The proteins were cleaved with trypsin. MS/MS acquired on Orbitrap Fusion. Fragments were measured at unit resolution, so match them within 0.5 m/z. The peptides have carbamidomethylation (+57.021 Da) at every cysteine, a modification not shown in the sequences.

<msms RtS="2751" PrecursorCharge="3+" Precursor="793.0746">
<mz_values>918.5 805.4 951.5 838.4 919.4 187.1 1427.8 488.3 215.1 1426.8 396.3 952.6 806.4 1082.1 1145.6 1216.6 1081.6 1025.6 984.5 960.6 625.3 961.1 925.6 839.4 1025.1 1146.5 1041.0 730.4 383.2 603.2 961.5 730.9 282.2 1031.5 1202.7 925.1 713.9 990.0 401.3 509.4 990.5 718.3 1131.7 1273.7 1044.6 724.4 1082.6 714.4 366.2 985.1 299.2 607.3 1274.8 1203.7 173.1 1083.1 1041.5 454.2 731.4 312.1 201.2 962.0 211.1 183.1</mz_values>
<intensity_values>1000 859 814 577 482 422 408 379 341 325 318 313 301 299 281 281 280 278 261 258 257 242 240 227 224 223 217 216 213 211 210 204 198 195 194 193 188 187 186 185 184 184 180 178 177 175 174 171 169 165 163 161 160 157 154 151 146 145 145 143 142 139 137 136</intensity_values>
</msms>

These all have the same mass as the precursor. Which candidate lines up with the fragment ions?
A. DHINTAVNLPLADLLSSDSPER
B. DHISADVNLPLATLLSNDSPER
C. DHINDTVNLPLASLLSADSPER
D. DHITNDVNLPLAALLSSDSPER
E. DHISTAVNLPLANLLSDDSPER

The answer is DHISTAVNLPLANLLSDDSPER, option E. Ion matches (b and y): 7 for A, 9 for B, 8 for C, 8 for D and 20 for E.

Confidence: 99%
Labelled peaks: y3++ 201.2; b3 366.2; y3-H2O 383.2; y3 401.3; y4 488.3; y5 603.2; b6-H2O 607.3; b6 625.3; y13++ 713.9; y6 718.3; b7 724.4; b14++ 730.4; y7 805.4; y7 isotope 806.4; b8 838.4; b8 isotope 839.4; y8 918.5; y8 isotope 919.4; b9 951.5; b9 isotope 952.6; y9 1031.5; y21++ 1131.7; y10 1145.6; y10 isotope 1146.5; y11 1216.6; y13 1426.8